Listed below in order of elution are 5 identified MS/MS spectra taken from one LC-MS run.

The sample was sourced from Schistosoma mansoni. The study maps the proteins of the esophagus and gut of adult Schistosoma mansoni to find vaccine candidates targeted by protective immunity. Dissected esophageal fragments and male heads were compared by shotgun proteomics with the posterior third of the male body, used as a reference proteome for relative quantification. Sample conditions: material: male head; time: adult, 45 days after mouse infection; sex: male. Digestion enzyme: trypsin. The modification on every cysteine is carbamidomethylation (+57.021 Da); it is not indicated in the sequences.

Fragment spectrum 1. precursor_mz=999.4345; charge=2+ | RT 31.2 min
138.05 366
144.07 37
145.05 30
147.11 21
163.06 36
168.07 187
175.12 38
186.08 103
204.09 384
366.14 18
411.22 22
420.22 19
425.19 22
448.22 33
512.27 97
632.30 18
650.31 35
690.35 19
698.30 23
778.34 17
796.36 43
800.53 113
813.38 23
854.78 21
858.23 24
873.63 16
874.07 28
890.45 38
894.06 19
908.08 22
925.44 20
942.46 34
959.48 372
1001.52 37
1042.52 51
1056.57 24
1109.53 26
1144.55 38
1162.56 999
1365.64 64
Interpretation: FSN(HexNAc2Hex3Fuc1)VTTYK (prob. 0.90)
Order not fixed by the main ion series: F1-V4
Marked peaks:
HexNAc fragment	138.05
HexNAc fragment	144.07
y1	147.11
HexNAc-2H2O	168.07
HexNAc-H2O	186.08
HexNAc	204.09
HexHexNAc	366.14
y3	411.22
b4	448.22
y4	512.27
b6-18	632.30
b6	650.31
b7	813.38
Y0	959.48
Y1	1162.56
Y2	1365.64

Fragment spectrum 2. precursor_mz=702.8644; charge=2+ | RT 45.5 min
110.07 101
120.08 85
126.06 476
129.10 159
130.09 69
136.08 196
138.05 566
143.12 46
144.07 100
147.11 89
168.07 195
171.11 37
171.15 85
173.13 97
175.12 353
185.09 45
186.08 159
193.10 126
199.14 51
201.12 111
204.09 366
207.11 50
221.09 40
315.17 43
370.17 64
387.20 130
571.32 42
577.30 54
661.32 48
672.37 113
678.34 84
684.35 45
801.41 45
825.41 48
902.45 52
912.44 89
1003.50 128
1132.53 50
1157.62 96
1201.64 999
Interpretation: VVTTETAIPDR with O-linked sugar of composition HexNAc1 (+203.079 Da); the site is not settled (prob. 0.90)
Marked peaks:
HexNAc fragment	138.05
HexNAc fragment	144.07
HexNAc-2H2O	168.07
a2	171.15
int. VT-28	173.13
y1	175.12
HexNAc-H2O	186.08
b2	199.14
int. VT	201.12
HexNAc	204.09
y3-17	370.17
y3	387.20
y5	571.32
y6	672.37
b7-18	684.35
y7	801.41
y8	902.45
y9	1003.50
Y0	1201.64

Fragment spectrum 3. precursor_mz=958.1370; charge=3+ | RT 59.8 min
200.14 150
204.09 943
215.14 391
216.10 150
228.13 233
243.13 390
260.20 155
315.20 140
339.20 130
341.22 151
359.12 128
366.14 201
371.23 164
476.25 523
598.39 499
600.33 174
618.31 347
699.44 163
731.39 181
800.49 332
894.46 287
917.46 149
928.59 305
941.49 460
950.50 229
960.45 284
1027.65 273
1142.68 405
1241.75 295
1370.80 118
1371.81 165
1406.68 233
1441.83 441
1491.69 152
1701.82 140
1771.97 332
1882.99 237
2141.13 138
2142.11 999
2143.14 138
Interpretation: LEENSQAEVDVKTTPIQIK with O-linked sugar of composition HexNAc2Hex2 (+730.264 Da); the site is not settled (prob. 0.90)
Marked peaks:
HexNAc	204.09
a2	215.14
int. SQ	216.10
b2	243.13
y2	260.20
int. PIQ	339.20
y6-18(2+)	341.22
HexHexNAc	366.14
y3-17	371.23
y5	598.39
y6	699.44
y7	800.49
y8	928.59
y17-18(2+)	941.49
y17(2+)	950.50
y9	1027.65
y10	1142.68
y11	1241.75
y12	1370.80
y12+i	1371.81
y13	1441.83
y17-17	1882.99
Y0	2142.11

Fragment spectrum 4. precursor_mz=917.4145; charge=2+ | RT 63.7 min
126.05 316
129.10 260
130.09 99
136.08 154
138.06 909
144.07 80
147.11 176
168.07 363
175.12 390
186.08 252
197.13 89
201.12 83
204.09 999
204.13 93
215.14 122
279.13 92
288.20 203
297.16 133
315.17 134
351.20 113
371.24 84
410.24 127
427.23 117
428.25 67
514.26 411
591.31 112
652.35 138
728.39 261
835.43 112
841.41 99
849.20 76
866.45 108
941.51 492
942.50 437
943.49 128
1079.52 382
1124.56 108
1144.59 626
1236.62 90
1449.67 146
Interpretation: N(HexNAc2Hex3)VTIYFGK (prob. 0.90)
Order not fixed by the main ion series: N1-V2
Marked peaks:
y1-18	129.10
y1-17	130.09
imm. Y	136.08
HexNAc fragment	138.06
HexNAc fragment	144.07
y1	147.11
HexNAc-2H2O	168.07
HexNAc-H2O	186.08
int. TI-18	197.13
int. VT	201.12
HexNAc	204.09
y2	204.13
int. TI	215.14
b3-18	297.16
b3	315.17
y3	351.20
b4-18	410.24
b4	428.25
y4	514.26
b5	591.31
y6	728.39
Y0	941.51
Y1	1144.59

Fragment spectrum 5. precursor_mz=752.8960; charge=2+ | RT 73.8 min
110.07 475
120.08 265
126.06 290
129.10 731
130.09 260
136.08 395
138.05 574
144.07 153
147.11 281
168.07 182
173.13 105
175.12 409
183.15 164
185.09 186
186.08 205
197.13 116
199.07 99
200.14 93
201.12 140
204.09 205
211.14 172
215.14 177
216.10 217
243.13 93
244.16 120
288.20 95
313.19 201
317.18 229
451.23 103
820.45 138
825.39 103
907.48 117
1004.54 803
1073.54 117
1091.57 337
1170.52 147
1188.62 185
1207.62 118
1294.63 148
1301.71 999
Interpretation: LPSPSSSSALSLR with O-linked sugar of composition HexNAc1 (+203.079 Da); the site is not settled (prob. 0.90)
Marked peaks:
HexNAc fragment	138.05
HexNAc fragment	144.07
HexNAc-2H2O	168.07
int. LS-28	173.13
y1	175.12
a2	183.15
int. PS	185.09
HexNAc-H2O	186.08
int. LS	201.12
HexNAc	204.09
b2	211.14
y2	288.20
y8	820.45
y9	907.48
y10	1004.54
y11	1091.57
y12	1188.62
Y0	1301.71